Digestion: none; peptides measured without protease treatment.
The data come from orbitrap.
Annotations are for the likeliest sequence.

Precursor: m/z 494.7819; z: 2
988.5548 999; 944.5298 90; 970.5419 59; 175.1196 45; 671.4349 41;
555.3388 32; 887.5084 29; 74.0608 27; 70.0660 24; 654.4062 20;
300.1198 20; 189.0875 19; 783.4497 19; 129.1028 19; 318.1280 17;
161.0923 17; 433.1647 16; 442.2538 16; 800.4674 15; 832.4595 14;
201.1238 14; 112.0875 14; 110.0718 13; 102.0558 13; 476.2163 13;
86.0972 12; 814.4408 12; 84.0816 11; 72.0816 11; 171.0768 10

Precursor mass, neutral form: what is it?
987.549 Da, where the mass equals 2 times (m/z − 1.00728).

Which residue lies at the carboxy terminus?
R (arginine).

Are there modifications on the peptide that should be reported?
Negative.

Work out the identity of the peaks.
y1 = 175.12, y5 = 671.43, y6 = 800.47, y7 = 887.51, b2 = 189.09, b3 = 318.13, b7 = 814.44, y3-NH3 = 442.25, y4-NH3 = 555.34, y5-NH3 = 654.41, y6-NH3 = 783.45, b2-H2O = 171.08, b3-H2O = 300.12, a1 = 74.06, a2 = 161.09, prec = 988.55, imm V = 72.08, imm L/I = 86.10, imm E = 102.06, imm R-NH3 = 112.09

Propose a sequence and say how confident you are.
TSEVIQRR
Estimated probability: 99%